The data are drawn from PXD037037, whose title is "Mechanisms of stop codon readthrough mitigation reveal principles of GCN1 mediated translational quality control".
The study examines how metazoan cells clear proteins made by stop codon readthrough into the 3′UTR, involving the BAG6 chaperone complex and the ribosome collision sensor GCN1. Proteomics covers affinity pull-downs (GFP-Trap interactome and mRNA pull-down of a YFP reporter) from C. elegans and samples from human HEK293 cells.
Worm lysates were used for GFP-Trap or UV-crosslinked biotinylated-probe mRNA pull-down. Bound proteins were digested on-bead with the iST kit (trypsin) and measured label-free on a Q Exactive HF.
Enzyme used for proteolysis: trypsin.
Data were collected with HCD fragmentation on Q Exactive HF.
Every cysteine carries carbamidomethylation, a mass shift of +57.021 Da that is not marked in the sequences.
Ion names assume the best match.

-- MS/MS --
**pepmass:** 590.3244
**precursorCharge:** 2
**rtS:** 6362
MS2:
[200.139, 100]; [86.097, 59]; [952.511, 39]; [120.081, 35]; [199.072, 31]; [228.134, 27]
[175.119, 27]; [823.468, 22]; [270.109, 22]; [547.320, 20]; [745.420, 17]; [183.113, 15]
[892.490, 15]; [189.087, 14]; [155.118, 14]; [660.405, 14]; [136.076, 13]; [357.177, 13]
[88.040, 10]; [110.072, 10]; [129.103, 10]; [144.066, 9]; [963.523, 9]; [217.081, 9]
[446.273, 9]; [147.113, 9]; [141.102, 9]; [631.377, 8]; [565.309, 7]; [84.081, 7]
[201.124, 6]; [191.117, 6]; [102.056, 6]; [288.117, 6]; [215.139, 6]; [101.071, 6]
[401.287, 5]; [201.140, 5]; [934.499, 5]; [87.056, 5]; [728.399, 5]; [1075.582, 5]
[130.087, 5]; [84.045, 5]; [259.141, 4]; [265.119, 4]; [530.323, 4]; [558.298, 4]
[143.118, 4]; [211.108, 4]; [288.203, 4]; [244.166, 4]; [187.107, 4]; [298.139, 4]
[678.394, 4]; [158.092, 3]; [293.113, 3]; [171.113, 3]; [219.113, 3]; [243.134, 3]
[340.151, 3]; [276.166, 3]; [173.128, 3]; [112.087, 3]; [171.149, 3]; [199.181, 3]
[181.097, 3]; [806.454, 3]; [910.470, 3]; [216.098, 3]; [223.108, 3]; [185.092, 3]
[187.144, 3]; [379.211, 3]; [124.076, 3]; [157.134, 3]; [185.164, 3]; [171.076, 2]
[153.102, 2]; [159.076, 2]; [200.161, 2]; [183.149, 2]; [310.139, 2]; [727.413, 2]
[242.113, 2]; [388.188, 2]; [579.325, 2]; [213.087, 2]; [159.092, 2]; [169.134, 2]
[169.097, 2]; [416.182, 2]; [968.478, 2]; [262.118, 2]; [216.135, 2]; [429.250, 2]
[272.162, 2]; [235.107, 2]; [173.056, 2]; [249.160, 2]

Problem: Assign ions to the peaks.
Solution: 84.045: Imm-E-H2O, 86.097: Imm-L/I, 87.056: a1+, 102.056: Imm-E, 112.087: Imm-R-NH3, 136.076: Imm-Y, 143.118: internal-GL-CO, 158.092: y1-NH3+, 159.076: internal-TG, 171.113: internal-GL, 175.119: y1+, 187.144: internal-LT-CO, 200.139: a2+, 211.108: b2-NH3+, 215.139: internal-LT, 228.134: b2+, 243.134: internal-IE, 259.141: y2-NH3+, 265.119: internal-EY-CO, 272.162: internal-LTG, 276.166: y2+, 293.113: internal-EY, 340.151: b3-NH3+, 357.177: b3+, 429.250: y4-NH3+, 446.273: y4+, 547.320: y5+, 660.405: y6+, 823.468: y7+, 934.499: y8-H2O+, 952.511: y8+

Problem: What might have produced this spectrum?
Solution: NIEYLTGLTR [almost certain]
Probable second peptide in the scan: DTAFNTELLR (2+), giving 217.081: b2+, 288.117: b3+, 288.203: y2+, 401.287: y3+, 631.377: y5+, 745.420: y6+, 892.490: y7+, 963.523: y8+